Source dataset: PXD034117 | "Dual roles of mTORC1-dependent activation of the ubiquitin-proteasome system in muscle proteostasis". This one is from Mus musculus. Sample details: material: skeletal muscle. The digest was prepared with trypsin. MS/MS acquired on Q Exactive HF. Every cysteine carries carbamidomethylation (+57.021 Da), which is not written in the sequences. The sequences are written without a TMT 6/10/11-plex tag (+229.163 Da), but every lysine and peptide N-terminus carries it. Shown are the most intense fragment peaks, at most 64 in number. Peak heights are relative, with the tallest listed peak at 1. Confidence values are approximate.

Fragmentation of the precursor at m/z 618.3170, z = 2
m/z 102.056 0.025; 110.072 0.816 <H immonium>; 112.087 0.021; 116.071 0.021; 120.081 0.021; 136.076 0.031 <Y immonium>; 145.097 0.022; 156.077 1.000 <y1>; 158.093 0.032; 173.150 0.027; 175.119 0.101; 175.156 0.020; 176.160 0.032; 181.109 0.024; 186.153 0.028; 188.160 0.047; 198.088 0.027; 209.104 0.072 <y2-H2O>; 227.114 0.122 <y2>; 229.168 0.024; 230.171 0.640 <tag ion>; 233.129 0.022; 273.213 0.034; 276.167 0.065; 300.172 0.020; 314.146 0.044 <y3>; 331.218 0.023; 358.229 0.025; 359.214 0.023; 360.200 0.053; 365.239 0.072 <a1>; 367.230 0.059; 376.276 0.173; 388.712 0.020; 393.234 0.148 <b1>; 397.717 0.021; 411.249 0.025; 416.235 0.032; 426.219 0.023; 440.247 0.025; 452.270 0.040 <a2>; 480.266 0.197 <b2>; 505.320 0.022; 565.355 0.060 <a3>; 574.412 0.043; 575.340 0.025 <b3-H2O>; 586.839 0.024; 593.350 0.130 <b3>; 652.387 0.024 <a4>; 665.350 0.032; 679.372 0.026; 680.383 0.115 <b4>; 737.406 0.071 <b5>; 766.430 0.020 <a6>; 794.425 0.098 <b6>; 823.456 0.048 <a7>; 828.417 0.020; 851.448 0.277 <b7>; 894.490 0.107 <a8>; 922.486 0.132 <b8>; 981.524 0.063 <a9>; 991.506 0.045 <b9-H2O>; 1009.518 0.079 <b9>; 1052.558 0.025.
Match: YSLSGGGASAH (prob. 0.99)
Mods: only the fixed ones
Elemental formula: C50[13C]4H83N14[15N]O18
Error: +4.0 ppm
Bonds covered: 10 of 10
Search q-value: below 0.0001
Protein: Serine/threonine-protein kinase 24 (Stk24, Q99KH8)
Position in protein: 421-431
Observed mass: 1234.619 Da
Order not fixed by the main ion series: none